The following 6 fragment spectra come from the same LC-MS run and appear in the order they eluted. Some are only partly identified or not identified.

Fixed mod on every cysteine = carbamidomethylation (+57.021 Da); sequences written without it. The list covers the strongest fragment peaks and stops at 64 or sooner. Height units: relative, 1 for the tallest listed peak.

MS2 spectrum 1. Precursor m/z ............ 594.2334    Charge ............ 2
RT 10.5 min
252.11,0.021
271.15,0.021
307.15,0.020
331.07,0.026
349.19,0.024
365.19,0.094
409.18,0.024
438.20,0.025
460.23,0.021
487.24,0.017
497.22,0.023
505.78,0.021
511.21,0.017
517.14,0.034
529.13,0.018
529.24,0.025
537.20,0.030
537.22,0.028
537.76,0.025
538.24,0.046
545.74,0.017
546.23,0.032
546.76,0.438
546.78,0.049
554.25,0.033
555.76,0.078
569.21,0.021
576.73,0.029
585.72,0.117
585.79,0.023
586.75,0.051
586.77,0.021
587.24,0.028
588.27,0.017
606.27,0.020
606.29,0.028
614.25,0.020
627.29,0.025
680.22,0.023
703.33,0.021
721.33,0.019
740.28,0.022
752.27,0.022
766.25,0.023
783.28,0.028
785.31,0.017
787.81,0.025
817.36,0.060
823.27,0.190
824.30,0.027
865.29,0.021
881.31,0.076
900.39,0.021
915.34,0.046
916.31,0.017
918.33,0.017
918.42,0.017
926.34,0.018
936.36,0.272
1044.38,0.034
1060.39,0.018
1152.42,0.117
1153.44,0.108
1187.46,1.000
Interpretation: NHLGSY[+79.9663]ECK [99%]
PTMs: phosphorylation on Y6; Explained intensity: 49%; Backbone bonds with an ion: 6 of 8; Source protein: Splicing factor 3A subunit 2 (SF3A2, Q15428); Residues whose order the peaks leave open: S5-Y6, C8-K9
Peak identities:
- b2, 252.11
- y2, 307.15
- b3, 365.19
- y8²⁺, 537.20
- precursor-NH3²⁺, 585.72
- b6, 752.27
- y5, 766.25
- y6, 823.27
- b7, 881.31
- y7-H2O, 918.33
- y7, 936.36
- precursor, 1187.46

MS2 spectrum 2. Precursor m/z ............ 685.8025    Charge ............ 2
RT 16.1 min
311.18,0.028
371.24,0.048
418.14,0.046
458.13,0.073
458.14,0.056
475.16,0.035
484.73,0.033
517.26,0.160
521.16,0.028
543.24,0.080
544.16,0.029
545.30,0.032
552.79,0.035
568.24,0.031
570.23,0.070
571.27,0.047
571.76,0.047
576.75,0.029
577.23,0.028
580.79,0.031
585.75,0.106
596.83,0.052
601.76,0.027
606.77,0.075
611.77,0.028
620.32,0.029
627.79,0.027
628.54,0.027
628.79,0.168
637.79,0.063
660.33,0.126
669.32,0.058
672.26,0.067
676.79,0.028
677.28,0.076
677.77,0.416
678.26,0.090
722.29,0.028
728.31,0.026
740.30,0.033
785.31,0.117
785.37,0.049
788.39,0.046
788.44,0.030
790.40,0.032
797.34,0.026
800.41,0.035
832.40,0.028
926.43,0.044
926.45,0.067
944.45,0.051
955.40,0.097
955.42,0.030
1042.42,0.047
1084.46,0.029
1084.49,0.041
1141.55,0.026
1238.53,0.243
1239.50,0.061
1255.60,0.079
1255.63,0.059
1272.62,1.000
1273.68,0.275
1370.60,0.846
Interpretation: LSQSS[+79.9663]QDSSPVR [65%] or LSQS[+79.9663]SQDSSPVR [25%]
Positional isomers that this scan does not fully resolve.
Source protein: Histone acetyltransferase KAT7 (KAT7, O95251)
Peak identities, assuming the first:
- y3, 371.24
- y5, 545.30
- y10-NH3²⁺, 577.23
- y10²⁺, 585.75
- y6, 660.33
- precursor-H2O²⁺, 676.79
- precursor-NH3²⁺, 677.28
- b7-H3PO4, 728.31
- y7, 788.39
- y9-H3PO4, 944.45
- y8, 955.40
- y9, 1042.42
- y11-H2O, 1239.50
- precursor, 1370.60

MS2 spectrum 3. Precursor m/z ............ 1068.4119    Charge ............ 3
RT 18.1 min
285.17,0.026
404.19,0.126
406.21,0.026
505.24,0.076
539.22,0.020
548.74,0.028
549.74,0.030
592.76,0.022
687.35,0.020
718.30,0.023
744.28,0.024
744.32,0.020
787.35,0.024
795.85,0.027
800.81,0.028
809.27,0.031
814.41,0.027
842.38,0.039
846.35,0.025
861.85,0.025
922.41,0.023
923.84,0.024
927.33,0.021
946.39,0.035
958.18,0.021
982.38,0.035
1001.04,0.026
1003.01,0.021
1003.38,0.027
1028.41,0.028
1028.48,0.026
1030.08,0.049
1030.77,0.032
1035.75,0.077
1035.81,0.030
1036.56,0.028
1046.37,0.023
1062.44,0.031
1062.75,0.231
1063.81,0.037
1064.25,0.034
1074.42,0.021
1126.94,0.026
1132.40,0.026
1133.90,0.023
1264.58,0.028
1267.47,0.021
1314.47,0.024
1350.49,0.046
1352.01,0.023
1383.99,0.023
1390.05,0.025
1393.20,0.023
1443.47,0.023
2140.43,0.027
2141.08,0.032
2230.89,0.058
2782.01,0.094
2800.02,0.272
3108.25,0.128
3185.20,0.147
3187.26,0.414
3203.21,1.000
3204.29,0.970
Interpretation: no reliable match

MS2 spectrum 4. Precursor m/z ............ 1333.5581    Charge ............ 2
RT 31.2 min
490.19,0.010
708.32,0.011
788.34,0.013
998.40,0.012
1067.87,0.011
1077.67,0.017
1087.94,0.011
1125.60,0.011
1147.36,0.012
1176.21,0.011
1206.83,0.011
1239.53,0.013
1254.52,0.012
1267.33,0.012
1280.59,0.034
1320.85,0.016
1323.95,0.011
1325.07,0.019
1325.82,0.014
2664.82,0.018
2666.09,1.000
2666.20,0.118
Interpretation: ASNLEGESNSSET[+79.9663]PSTSTVWGGTCK [25%] or ASNLEGESNSS[+79.9663]ETPSTSTVWGGTCK [15%] or ASNLEGESNS[+79.9663]SETPSTSTVWGGTCK [15%]
Positional isomers that this scan does not fully resolve.
Peak identities, assuming the first:
- y6, 708.32
- b8, 788.34
- y23²⁺, 1254.52
- y12, 1280.59
- precursor, 2666.09

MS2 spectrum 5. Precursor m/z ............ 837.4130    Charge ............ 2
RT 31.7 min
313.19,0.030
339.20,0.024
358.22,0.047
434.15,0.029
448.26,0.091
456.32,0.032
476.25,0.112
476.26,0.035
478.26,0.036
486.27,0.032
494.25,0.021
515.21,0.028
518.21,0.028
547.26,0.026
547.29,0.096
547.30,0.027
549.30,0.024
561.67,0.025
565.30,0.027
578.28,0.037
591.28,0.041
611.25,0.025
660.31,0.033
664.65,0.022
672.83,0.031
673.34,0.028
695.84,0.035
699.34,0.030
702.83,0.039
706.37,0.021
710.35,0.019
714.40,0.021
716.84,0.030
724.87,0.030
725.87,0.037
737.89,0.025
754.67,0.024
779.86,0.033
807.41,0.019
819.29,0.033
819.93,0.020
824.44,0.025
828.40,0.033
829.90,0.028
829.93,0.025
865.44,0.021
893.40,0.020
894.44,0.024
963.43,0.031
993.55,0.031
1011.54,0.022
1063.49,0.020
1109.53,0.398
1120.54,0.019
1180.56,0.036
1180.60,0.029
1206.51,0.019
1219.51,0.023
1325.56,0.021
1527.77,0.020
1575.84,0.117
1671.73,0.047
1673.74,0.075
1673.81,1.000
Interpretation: EPGPIAPSTNSS[+79.9663]PVLK [65%] or EPGPIAPSTNS[+79.9663]SPVLK [25%]
Positional isomers that this scan does not fully resolve.
Source protein: Separin (ESPL1, Q14674)
Peak identities, assuming the first:
- int. GPIA, 339.20
- y4, 456.32
- b5-H2O, 476.25
- b5, 494.25
- b6-H2O, 547.29
- b6, 565.30
- y13²⁺, 695.84
- y6, 710.35
- precursor-H2O²⁺, 828.40
- y10-H3PO4, 1011.54
- y10, 1109.53
- b12-H3PO4, 1120.54
- y11, 1180.56
- y15-NH3, 1527.77
- precursor, 1673.81

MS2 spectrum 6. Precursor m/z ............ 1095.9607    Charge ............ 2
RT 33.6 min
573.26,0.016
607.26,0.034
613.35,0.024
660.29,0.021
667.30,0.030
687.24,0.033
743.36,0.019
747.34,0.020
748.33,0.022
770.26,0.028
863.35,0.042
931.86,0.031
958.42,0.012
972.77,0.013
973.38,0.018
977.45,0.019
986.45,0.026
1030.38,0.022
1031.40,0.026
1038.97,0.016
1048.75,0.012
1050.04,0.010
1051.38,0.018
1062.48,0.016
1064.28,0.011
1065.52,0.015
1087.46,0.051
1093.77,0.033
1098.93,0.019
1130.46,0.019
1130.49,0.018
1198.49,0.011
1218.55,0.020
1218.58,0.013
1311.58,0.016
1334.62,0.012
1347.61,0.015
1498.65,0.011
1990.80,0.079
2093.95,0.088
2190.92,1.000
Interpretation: TVSQQS[+79.9663]FDGVSLDSSGPEDR [60%] or TVS[+79.9663]QQSFDGVSLDSSGPEDR [25%]
Positional isomers that this scan does not fully resolve.
Source protein: Bridge-like lipid transfer protein family member 3A (BLTP3A, Q6BDS2)
Peak identities, assuming the first:
- y5, 573.26
- y6, 660.29
- y13²⁺, 667.30
- y7, 747.34
- y9-NH3, 958.42
- b8, 973.38
- b9, 1030.38
- y10, 1062.48
- precursor-NH3²⁺, 1087.46
- b11-H2O, 1198.49
- y12, 1218.55
- b12-H2O, 1311.58
- y18, 1990.80
- precursor, 2190.92

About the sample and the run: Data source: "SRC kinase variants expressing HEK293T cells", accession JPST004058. The sample analysed here came from Homo sapiens. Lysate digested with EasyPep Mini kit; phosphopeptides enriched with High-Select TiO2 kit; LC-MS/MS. The sample: strain: HEK293T; material: cell lysate; extract: TiO2 phosphopeptide enrichment. Peptides were produced with trypsin as the protease.